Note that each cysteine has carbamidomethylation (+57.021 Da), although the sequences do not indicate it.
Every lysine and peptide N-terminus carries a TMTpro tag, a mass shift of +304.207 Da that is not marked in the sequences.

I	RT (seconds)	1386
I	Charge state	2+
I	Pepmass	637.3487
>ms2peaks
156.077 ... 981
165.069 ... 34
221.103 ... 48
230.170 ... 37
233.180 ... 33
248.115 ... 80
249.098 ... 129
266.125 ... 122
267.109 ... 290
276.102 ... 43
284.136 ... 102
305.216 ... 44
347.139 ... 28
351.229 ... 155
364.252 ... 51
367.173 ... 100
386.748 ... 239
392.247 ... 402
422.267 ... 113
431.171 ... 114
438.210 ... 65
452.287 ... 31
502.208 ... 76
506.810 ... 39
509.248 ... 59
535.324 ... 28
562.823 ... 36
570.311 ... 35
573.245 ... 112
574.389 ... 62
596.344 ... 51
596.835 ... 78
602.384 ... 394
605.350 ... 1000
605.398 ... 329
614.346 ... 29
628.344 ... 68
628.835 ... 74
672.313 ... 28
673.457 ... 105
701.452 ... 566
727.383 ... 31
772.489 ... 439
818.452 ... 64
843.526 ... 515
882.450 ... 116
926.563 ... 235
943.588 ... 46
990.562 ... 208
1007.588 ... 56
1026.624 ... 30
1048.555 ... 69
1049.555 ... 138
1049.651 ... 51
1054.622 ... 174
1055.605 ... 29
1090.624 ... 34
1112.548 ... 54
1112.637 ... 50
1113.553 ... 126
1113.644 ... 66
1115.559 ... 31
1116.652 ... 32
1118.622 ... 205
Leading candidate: SPLVAAM(ox)QH
Chance of being right: 0.99
Share of listed intensity explained: 75% | Cleavages seen: 7 of 8 | Protein match: Importin-7 (Ipo7, Q9EPL8) | Residues: 168-176 | Organism: Mus musculus | Measured neutral mass: 1272.683 Da
Fragment ions: 156.08 (y1), 266.13 (y2-H2O), 267.11 (y2-NH3), 276.10 (int(M(ox)Q)), 284.14 (y2), 305.22 (cleaved tag), 347.14 (int(AM(ox)Q)), 364.25 (a1), 367.17 (y3-CH4SO), 392.25 (b1), 431.17 (y3), 438.21 (y4-CH4SO), 452.29 (int(PLVAA)), 502.21 (y4), 509.25 (y5-CH4SO), 573.25 (y5), 574.39 (a3), 602.38 (b3), 605.35 (prec-CH4SO 2+), 628.34 (prec-H2O 2+), 628.84 (prec-NH3 2+), 672.31 (y6), 673.46 (a4), 701.45 (b4), 772.49 (b5), 818.45 (y8-CH4SO), 843.53 (b6), 882.45 (y8), 926.56 (b7-CH4SO), 990.56 (b7), 1054.62 (b8-CH4SO), 1090.62 (a8), 1118.62 (b8)

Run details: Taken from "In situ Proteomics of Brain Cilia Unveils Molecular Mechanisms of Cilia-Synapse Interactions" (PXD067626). The sample under study is from Mus musculus. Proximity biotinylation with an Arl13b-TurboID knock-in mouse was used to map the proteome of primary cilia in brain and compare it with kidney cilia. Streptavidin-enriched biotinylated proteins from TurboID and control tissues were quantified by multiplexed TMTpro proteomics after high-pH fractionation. Experimental condition: extract: streptavidin-enriched biotinylated proteins; fraction: fraction 7. Digestion: trypsin. Dissociation method: HCD.